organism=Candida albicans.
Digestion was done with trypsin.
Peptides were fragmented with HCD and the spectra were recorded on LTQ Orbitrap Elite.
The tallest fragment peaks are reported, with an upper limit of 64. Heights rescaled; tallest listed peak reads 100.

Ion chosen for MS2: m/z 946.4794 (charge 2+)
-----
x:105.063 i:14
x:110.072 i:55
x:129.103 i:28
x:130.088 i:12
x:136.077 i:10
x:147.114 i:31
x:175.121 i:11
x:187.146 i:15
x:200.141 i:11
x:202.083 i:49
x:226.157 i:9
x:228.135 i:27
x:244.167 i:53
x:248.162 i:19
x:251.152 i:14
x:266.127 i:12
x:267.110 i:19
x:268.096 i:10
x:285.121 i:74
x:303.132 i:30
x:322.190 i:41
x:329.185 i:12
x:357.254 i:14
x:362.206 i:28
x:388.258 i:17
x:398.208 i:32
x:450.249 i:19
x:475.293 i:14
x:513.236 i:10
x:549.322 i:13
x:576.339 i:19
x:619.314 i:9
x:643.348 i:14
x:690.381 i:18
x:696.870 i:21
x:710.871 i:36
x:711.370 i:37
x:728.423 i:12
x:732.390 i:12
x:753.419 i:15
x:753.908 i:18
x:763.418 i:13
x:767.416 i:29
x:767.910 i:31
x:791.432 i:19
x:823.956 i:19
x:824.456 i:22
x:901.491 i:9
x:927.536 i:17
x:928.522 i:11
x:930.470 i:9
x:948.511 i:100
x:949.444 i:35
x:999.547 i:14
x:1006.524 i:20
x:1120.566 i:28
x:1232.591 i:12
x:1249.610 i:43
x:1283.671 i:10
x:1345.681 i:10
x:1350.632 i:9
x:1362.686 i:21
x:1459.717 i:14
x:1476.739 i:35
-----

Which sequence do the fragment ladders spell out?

For the precursor at m/z 946.4794 in charge state 2+, the neutral mass is 1890.944 Da.

y fragments, read from the C-terminus, starting with one water and one proton (19.018):
y1 147.114: +128.096 = K
y2 248.162: +101.048 = T
y3 362.206: +114.044 = N
y4 475.293: +113.087 = L/I
y5 576.339: +101.046 = T
y6 690.381: +114.042 = N
y7 791.432: +101.051 = T
y9 1006.524: +215.092 = a gap (could be N + T, or Q + S, in either order)
y10 1120.566: +114.042 = N
y11 1249.610: +129.044 = E
y12 1362.686: +113.076 = L/I
y13 1476.739: +114.053 = N
From the last y ion to the intact peptide (MH+): 415.21 = a stretch that the mass alone does not identify

For the b series, read from the N-terminus and start from a proton (1.007):
b2 202.083: +201.076 = a gap (could be N + S, in either order)
b3 303.132: +101.049 = T
b? 643.348: +340.216 = a stretch that the mass alone does not identify

Given the precursor mass, the b ion at 303.132 and the y ion at 1476.739 break bonds that are 113.09 apart: L/I

Result: [201.076 Da]TLNLEN[215.092 Da]TNTLNTK, incomplete where a mass is shown. Any L could be I.

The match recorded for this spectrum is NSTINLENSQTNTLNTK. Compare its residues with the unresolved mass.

- NS: calculated 201.075, observed 201.076
- SQ: calculated 215.091, observed 215.092
Total: 1890.928 Da calculated, 1890.944 Da from the precursor.

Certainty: 99%
Fragment assignments:
* 147.11 = y(1)
* 248.16 = y(2)
* 362.21 = y(3)
* 475.29 = y(4)
* 576.34 = y(5)
* 690.38 = y(6)
* 791.43 = y(7)
* 1006.52 = y(9)
* 1120.57 = y(10)
* 1249.61 = y(11)
* 1362.69 = y(12)
* 1476.74 = y(13)
* 202.08 = b(2)
* 303.13 = b(3)
* 643.35 = b(6)
* 129.10 = y(1)-H2O
* 130.09 = y(1)-NH3
* 1232.59 = y(11)-NH3
* 1459.72 = y(13)-NH3
* 285.12 = b(3)-H2O
* 398.21 = b(4)-H2O
* 513.24 = b(5)-NH3
* 329.19 = int TIN
Likely also present: IAHQVVDHVHFHLIPK (2+), giving y(2) 244.17, b(3) 322.19, y(3) 357.25, b(4) 450.25, b(5) 549.32, b(7) 763.42, b(9) 999.55, b(11) 1283.67